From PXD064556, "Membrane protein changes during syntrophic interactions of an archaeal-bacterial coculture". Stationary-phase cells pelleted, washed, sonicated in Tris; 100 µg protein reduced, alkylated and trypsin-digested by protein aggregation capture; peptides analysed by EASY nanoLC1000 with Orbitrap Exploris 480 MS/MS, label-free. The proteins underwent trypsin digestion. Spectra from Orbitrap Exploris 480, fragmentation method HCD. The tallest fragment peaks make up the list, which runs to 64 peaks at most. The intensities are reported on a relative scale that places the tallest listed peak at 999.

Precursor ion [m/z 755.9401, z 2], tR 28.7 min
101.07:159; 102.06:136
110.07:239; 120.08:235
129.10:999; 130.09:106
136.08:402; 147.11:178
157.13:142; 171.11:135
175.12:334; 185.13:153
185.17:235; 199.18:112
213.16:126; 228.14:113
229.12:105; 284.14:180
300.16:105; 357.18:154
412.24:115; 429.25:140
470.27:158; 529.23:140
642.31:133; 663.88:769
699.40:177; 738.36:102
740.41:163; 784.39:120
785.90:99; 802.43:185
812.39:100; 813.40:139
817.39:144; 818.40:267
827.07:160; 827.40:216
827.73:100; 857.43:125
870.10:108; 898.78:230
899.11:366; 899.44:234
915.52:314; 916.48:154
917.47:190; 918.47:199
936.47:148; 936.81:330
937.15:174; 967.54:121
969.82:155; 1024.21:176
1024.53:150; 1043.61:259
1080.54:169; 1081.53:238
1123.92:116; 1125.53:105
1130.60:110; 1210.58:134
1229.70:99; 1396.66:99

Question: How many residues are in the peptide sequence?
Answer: Length: 13 residues.

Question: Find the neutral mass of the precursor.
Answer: 1509.866 Da, found by subtracting 1.00728 from the m/z and multiplying the difference by 2.

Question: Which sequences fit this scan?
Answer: IAPWKIEEVNALK
Confidence in the match: 99%
Also possible: -

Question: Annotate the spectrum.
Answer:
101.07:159 ?; 102.06:136 immonium E
110.07:239 ?; 120.08:235 ?
129.10:999 y1-H2O; 130.09:106 y1-NH3
136.08:402 ?; 147.11:178 y1
157.13:142 a2; 171.11:135 ?
175.12:334 ?; 185.13:153 b2
185.17:235 ?; 199.18:112 ?
213.16:126 ?; 228.14:113 ?
229.12:105 ?; 284.14:180 ?
300.16:105 ?; 357.18:154 ?
412.24:115 int PWK; 429.25:140 ?
470.27:158 ?; 529.23:140 ?
642.31:133 ?; 663.88:769 y11²⁺
699.40:177 y12²⁺; 738.36:102 ?
740.41:163 ?; 784.39:120 ?
785.90:99 ?; 802.43:185 y7
812.39:100 ?; 813.40:139 ?
817.39:144 ?; 818.40:267 ?
827.07:160 ?; 827.40:216 ?
827.73:100 ?; 857.43:125 ?
870.10:108 ?; 898.78:230 ?
899.11:366 ?; 899.44:234 ?
915.52:314 y8; 916.48:154 ?
917.47:190 ?; 918.47:199 ?
936.47:148 ?; 936.81:330 ?
937.15:174 ?; 967.54:121 b8
969.82:155 ?; 1024.21:176 ?
1024.53:150 ?; 1043.61:259 y9
1080.54:169 ?; 1081.53:238 ?
1123.92:116 ?; 1125.53:105 ?
1130.60:110 ?; 1210.58:134 ?
1229.70:99 y10; 1396.66:99 ?

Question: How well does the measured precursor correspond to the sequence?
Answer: The expected m/z is 755.9350, making the error +6.7 ppm.

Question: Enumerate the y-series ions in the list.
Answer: y1, y7, y8, y9, y10, y11 and y12.

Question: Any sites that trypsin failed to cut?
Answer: Missed after K5; count 1.

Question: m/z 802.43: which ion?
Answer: The ion at m/z 802.43 is y7, corresponding to the last 7 residues (EEVNALK), charge 1+.